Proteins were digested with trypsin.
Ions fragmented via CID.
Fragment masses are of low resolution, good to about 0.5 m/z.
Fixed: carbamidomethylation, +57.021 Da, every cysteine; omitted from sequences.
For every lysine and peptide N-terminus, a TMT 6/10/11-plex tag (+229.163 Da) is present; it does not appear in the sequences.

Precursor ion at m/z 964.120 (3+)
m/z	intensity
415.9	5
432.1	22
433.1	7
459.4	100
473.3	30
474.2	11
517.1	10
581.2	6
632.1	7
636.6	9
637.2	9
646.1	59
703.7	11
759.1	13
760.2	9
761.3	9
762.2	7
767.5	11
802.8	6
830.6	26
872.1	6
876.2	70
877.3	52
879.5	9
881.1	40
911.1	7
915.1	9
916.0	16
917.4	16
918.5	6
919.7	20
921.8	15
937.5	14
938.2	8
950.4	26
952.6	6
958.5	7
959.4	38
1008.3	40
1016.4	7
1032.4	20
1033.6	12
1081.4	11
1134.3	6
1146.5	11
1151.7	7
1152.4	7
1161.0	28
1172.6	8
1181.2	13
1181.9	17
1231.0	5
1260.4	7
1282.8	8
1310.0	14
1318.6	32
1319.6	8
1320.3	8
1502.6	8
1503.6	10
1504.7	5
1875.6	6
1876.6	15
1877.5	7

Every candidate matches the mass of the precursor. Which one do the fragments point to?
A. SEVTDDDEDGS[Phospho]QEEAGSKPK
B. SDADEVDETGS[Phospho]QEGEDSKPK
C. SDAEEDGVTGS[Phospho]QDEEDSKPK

C fits best.

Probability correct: 0.85
Lower-ranked matches: SDAEEDGVT[Phospho]GSQDEEDSKPK (prob. 0.15)
Annotated peaks (top candidate):
473.3  y2
830.6  y3
415.9  y3(2+)
917.4  y4
459.4  y4(2+)
646.1  y7(2+)
703.7  y8(2+)
767.5  y9(2+)
879.5  y11(2+)
1008.3  y14(2+)
432.1  b2
632.1  b4
876.2  b6
959.4  y14-98(2+)
1016.4  y15-98(2+)
1081.4  y16-98(2+)
1181.2  y18-98(2+)
1502.6  b13-98
1875.6  b16-98
938.2  b16-98(2+)
517.1  y5(2+) or b8(2+)
881.1  y12-98(2+) or b15-98(2+)
1032.4  b8 or y5
433.1  b2+i
474.2  y2+i
918.5  y4+i